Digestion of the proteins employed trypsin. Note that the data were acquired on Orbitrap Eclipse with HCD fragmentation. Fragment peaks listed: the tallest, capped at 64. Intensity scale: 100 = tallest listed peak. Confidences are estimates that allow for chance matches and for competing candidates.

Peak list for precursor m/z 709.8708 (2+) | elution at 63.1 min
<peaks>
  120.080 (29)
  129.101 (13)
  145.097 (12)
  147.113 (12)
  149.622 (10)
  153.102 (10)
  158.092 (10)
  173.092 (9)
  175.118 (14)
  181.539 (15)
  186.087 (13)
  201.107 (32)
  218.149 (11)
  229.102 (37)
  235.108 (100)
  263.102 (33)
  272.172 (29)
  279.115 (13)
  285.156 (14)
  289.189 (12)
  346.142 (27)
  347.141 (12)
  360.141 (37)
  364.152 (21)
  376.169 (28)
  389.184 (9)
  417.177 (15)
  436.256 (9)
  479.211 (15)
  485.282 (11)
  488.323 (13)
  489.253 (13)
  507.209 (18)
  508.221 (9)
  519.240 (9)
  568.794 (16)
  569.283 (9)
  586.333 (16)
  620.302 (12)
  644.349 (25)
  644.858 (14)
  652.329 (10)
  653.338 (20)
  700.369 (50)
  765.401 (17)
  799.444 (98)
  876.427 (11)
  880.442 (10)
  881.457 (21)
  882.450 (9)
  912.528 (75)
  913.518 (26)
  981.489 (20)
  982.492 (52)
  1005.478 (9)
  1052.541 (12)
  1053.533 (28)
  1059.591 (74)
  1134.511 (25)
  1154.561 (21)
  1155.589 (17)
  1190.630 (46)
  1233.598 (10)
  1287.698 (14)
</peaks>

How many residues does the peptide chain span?
The peptide has 12 residues.

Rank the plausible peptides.
MPMFIVNTNVPR
Confidence: 0.99

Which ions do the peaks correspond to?
imm F: 120.080
y1-NH3: 158.092
y1: 175.118
a2: 201.107
b2: 229.102
y2: 272.172
int MF: 279.115
b3: 360.141
int PMF: 376.169
a4: 479.211
y4: 485.282
int PMFI: 489.253
b4: 507.209
y5: 586.333
b5: 620.302
y11(2+): 644.349
y6: 700.369
y7: 799.444
y8: 912.528
y9: 1059.591
y10: 1190.630
y11: 1287.698
Probably mixed in: DFTATDLSEFAAK/2 at m/z 708.34, with y1 147.113, y2 218.149, b2 263.102, y3 289.189, b3 364.152, y4 436.256, y6 652.329, y8 880.442, y9 981.489